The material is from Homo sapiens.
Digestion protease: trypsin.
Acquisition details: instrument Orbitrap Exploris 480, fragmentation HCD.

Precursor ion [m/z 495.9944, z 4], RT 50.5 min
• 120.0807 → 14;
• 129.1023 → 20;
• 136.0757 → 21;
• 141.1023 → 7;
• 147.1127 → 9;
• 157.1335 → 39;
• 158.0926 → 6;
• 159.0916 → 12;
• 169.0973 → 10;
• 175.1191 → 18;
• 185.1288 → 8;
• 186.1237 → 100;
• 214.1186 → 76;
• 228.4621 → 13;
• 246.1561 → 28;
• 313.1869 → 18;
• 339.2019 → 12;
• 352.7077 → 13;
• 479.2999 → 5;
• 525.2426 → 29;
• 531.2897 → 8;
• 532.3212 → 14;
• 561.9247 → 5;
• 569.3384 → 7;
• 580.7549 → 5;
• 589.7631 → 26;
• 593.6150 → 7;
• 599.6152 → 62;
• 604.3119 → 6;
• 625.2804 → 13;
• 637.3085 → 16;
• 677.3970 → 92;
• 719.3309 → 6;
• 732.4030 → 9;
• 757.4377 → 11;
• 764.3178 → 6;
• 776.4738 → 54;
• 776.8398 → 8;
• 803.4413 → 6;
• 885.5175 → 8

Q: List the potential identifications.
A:
* ALLRDYAEACRDASAEAR - almost certain, 99%

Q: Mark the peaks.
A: y16^3 (599.6152), a2 (157.1335), y10^2 (525.2426), y2 (246.1561), y11^2 (589.7631), imm(Y) (136.0757), y1 (175.1191), y17^3 (637.3085), y12^2 (625.2804), b6 (732.4030), b2 (185.1288), b5 (569.3384), b7 (803.4413), y14^2 (764.3178), y6 (604.3119), y1-NH3 (158.0926), y7 (719.3309), y11-H2O^2 (580.7549), y15^3 (561.9247)

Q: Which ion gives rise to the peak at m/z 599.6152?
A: The peak at m/z 599.6152 belongs to y16^3, i.e. the last 16 residues (LRDYAEACRDASAEAR), charge 3+.

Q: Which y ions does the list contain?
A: y1, y2, y6, y7, y10, y11, y12, y14, y15, y16 and y17.